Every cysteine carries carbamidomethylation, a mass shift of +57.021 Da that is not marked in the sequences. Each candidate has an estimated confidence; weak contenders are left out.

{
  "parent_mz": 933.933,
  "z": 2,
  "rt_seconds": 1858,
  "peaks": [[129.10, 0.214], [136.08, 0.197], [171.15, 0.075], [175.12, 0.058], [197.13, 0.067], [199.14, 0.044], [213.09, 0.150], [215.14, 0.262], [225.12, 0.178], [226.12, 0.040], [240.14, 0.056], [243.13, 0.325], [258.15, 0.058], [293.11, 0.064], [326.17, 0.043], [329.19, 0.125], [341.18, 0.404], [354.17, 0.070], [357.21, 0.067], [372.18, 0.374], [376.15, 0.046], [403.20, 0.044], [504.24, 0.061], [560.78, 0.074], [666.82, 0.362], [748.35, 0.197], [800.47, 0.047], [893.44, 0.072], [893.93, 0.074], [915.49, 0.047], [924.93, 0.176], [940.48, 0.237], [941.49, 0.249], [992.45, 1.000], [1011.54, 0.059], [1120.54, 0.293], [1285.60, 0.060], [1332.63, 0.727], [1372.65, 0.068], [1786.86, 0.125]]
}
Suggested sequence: ELEYPDKPNTNYNNR
Confidence: near certain, 99%
Competing matches: none
Mods: none
Intensity explained: 73%
Source protein: Transketolase-like pyrimidine-binding domain-containing protein (PANT1444_LOCUS12435, A0A6T7SKE6)
Residues: 425-439
Observed mass: 1865.851 Da
Order not fixed by the main ion series: E1-L2, P5-D6, P8-Y12
Matched peaks: imm(Y) at 136.08, y1 at 175.12, internal PD at 213.09, a2 at 215.14, b2-H2O at 225.12, b2 at 243.13, internal EY at 293.11, internal PDK at 341.18, b3-H2O at 354.17, b3 at 372.18, internal YPD at 376.15, y3 at 403.20, internal YPDK at 504.24, y9++ at 560.78, y11++ at 666.82, y12++ at 748.35, p-H2O++ at 924.93, y8 at 992.45, y9 at 1120.54, y11 at 1332.63

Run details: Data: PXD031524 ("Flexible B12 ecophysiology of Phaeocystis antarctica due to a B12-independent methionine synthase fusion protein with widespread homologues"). The analysed material came from Phaeocystis antarctica. The study examines how the Antarctic haptophyte Phaeocystis antarctica responds to a matrix of iron and vitamin B12 conditions, testing whether it requires B12. Cultures were analysed by label-free shotgun proteomics with proteogenomics, which detected a B12-independent methionine synthase fusion protein (MetE-fusion). The protein sample was treated with trypsin for digestion. Instrument | Q Exactive.